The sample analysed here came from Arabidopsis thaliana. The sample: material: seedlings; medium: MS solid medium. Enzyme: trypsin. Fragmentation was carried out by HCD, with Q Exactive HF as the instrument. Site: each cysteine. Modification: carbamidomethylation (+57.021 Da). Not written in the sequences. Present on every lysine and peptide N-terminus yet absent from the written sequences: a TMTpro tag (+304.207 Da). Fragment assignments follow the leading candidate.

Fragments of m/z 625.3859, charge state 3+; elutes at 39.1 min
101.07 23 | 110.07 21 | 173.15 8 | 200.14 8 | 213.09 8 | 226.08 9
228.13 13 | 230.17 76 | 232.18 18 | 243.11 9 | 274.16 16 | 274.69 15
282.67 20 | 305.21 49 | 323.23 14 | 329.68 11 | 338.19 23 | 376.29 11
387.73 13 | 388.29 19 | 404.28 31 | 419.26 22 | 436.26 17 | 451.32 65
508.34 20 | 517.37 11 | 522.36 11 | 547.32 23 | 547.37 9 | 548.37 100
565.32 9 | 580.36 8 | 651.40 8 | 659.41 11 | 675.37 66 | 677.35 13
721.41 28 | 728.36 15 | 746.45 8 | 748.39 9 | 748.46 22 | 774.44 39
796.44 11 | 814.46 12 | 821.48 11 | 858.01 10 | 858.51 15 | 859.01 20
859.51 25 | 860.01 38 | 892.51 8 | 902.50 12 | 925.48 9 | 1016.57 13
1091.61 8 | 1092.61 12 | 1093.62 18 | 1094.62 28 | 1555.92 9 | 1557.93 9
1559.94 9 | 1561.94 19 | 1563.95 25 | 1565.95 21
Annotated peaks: 451.32 = y1+ | 580.36 = y2+ | 796.44 = y4+ | 925.48 = y5+ | 404.28 = b1+ | 517.37 = b2+ | 376.29 = a1+ | 305.21 = whole tag
Leading candidate: VIKESEEK
Confidence: fairly confident
Modifications: only the fixed ones
Calculated monoisotopic mass: 1873.1342 Da
Mass error: +0.9 ppm
Explained intensity: 15%
Cleavages seen: 6 of 7
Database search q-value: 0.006
Neutral mass: 1873.136 Da